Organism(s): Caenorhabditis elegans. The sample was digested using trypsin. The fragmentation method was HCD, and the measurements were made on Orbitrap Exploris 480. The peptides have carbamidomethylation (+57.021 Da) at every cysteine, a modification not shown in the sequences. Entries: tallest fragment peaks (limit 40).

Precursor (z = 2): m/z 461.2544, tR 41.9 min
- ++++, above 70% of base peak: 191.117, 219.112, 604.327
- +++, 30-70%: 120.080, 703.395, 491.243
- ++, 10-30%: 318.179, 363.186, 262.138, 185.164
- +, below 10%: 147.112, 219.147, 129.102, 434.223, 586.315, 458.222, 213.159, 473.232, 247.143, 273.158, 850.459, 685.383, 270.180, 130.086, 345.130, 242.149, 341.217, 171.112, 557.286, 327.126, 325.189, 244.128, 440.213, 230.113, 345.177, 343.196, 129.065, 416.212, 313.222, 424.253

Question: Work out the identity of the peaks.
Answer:
120.080  immonium F
129.065  internal-GA
129.102  y1-18
130.086  y1-17
147.112  y1
171.112  internal-LG
185.164  internal-VL-28
191.117  a2
213.159  internal-VL
219.112  b2
219.147  internal-FV-28
230.113  internal-GAT
242.149  internal-LGA
244.128  y2-18
247.143  internal-FV
262.138  y2
270.180  internal-VLG
318.179  b3
341.217  internal-VLGA
343.196  y7-18^2
345.177  y3-18
363.186  y3
416.212  y4-18
434.223  y4
473.232  y5-18
491.243  y5
586.315  y6-18
604.327  y6
685.383  y7-18
703.395  y7
850.459  y8

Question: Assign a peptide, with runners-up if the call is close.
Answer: AFVLGATDK (confident)

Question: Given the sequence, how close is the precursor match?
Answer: Taking 461.2556 as the calculated m/z, the error equals -2.7 ppm.

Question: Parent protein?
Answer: Guanyl-specific ribonuclease pgl-3 (pgl-3, G5EBV6), residues 45 to 53.

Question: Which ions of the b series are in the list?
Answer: b2 and b3.